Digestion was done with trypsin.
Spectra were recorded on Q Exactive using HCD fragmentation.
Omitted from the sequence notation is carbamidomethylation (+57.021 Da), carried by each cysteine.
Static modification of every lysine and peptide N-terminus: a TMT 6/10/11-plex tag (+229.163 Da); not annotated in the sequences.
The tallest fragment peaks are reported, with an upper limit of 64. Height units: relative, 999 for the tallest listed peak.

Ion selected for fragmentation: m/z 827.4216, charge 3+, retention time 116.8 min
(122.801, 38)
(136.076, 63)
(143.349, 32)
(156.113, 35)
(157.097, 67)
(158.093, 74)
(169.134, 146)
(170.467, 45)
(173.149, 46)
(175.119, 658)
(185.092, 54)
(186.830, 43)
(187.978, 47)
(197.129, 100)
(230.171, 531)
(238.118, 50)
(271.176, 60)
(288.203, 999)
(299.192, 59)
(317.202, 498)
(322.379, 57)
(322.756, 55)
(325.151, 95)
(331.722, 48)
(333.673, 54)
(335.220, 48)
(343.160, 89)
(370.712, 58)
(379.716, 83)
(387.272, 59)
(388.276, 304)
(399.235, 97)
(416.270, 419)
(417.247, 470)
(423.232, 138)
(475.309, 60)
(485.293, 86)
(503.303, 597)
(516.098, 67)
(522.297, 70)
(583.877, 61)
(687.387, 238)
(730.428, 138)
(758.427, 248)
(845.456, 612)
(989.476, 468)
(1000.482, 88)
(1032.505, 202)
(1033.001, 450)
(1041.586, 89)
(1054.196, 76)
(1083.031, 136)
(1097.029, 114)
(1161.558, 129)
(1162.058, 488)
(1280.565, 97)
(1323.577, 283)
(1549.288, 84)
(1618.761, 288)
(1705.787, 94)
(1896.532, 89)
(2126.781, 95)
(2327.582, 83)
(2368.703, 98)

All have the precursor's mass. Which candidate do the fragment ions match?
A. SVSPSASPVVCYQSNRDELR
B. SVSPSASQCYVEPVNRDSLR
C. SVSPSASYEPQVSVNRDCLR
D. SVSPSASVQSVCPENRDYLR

Option A, SVSPSASPVVCYQSNRDELR.

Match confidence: 99%
Identified fragments: {"Y immonium": 136.076, "int. SP-CO": 157.097, "y1-NH3": 158.093, "int. PV-CO": 169.134, "y1": 175.119, "int. SP": 185.092, "int. PV": 197.129, "whole tag": 230.171, "y2-NH3": 271.176, "y2": 288.203, "b1": 317.202, "int. SPSA": 343.160, "a2": 388.276, "y3-H2O": 399.235, "b2": 416.270, "y3": 417.247, "a3": 475.309, "b3-H2O": 485.293, "b3": 503.303, "b5": 687.387, "a6": 730.428, "b6": 758.427, "b7": 845.456, "y17++": 989.476, "y8-NH3": 1000.482, "b17++": 1032.505, "y18++": 1033.001, "b9": 1041.586, "b18++": 1097.029, "y10-NH3": 1323.577, "y13-NH3": 1618.761, "y14-NH3": 1705.787}